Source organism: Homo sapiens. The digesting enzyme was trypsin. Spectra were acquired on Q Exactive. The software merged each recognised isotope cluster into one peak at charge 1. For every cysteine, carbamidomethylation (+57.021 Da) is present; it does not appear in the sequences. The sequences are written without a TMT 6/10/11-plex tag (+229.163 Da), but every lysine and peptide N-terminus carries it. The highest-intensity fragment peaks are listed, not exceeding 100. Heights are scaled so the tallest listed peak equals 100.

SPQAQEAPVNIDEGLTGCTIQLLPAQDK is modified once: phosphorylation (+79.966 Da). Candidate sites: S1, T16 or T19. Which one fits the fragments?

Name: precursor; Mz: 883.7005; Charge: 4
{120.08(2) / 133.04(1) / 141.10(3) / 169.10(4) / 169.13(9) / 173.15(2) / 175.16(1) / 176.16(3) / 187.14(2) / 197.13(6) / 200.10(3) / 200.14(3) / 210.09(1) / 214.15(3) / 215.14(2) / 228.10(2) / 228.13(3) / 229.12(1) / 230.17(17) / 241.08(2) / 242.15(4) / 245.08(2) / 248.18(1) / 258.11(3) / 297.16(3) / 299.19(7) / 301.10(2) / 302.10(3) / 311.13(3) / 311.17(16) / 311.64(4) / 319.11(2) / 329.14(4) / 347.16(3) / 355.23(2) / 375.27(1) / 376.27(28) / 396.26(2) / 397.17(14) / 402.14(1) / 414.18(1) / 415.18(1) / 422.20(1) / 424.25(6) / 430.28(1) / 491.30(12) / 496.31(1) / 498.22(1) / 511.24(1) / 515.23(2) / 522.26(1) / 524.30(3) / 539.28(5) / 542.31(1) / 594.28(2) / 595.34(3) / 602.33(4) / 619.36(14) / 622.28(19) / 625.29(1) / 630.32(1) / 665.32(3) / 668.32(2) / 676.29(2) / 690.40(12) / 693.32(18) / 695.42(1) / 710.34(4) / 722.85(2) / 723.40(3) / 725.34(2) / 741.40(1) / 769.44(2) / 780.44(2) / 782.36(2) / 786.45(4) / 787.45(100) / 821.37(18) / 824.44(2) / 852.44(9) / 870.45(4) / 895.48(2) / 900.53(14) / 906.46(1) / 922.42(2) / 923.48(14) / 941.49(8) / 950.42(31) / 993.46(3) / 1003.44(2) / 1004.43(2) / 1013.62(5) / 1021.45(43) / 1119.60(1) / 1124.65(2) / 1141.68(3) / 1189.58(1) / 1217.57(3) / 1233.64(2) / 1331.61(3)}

S1 bears the modification, and the peptide is S[Phospho]PQAQEAPVNIDEGLTGCTIQLLPAQDK. b3 at 622.28, b6 at 950.42 and b7 at 1021.45 can be matched with the modification on S1, but not with it on T16. Placement on S1 fits b3 at 622.28, b6 at 950.42 and b7 at 1021.45; placement on T19 does not.

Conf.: secure, 99%
Annotation: 133.04 [Imm-C(cam)] | 141.10 [internal-AP-CO] | 169.10 [internal-AP] | 169.13 [internal-PV-CO] | 187.14 [internal-LT-CO] | 197.13 [internal-PV] | 200.10 [internal-QA] | 200.14 [internal-NI-CO] | 214.15 [internal-IQ-CO] | 215.14 [internal-LT] | 228.13 [internal-NI] | 229.12 [internal-ID] | 230.17 [whole tag] | 242.15 [internal-IQ] | 245.08 [internal-DE] | 258.11 [internal-QE] | 297.16 [internal-PQA] | 301.10 [internal-TGC-H2O] | 302.10 [internal-DEG] | 311.13 [internal-AQE-H2O] | 311.17 [internal-PVN] | 319.11 [internal-TGC] | 329.14 [internal-AQE] | 355.23 [internal-IQL] | 376.27 [y1] | 397.17 [b1] | 415.18 [internal-IDEG] | 424.25 [internal-PVNI] | 491.30 [y2] | 524.30 [b3-H3PO4] | 539.28 [internal-PVNID] | 594.28 [a3] | 595.34 [b4-H3PO4] | 602.33 [y3-NH3] | 619.36 [y3] | 622.28 [b3] | 625.29 [internal-PQAQEA] | 665.32 [a4] | 668.32 [internal-PVNIDE] | 676.29 [b4-NH3] | 690.40 [y4] | 693.32 [b4] | 769.44 [y5-H2O] | 787.45 [y5] | 821.37 [b5] | 852.44 [b6-H3PO4] | 900.53 [y6] | 922.42 [a6] | 923.48 [b7-H3PO4] | 950.42 [b6] | 993.46 [a7] | 1003.44 [b7-H2O] | 1004.43 [b7-NH3] | 1013.62 [y7] | 1021.45 [b7] | 1119.60 [b9-H3PO4] | 1124.65 [y8-NH3] | 1141.68 [y8] | 1189.58 [a9] | 1217.57 [b9] | 1233.64 [b10-H3PO4] | 1331.61 [b10]